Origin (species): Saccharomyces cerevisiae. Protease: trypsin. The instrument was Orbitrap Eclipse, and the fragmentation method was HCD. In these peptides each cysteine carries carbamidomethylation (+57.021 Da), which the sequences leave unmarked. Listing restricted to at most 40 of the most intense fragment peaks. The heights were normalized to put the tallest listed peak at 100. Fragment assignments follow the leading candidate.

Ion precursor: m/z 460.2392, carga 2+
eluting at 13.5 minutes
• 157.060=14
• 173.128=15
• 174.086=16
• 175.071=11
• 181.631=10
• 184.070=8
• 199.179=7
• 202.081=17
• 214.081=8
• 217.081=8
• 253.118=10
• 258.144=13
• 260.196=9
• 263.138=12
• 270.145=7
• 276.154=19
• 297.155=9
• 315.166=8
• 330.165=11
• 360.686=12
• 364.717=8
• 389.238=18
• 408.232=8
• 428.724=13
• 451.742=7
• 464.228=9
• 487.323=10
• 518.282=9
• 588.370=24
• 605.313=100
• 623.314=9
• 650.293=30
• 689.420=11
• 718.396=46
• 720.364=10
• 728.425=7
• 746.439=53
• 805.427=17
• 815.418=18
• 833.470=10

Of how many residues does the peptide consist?
Residue count: 8.

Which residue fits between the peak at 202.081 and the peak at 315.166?
Measured gap 113.085 versus residue mass 113.084: a match to leucine or isoleucine (L/I).

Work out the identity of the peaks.
276.154  y2
389.238  y3
518.282  y4
605.313  y5
718.396  y6
805.427  y7
202.081  b2
315.166  b3
258.144  y2-H2O
184.070  b2-H2O
297.155  b3-H2O
174.086  a2
217.081  int(SE)
330.165  int(ISE)

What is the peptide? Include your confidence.
NSISEIEK
Probability: 0.99

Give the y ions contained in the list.
y2, y3, y4, y5, y6 and y7.

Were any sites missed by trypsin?
Missed cleavages: none.

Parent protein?
Heat shock protein 70 homolog LHS1 (LHS1, P36016), residues 759 to 766.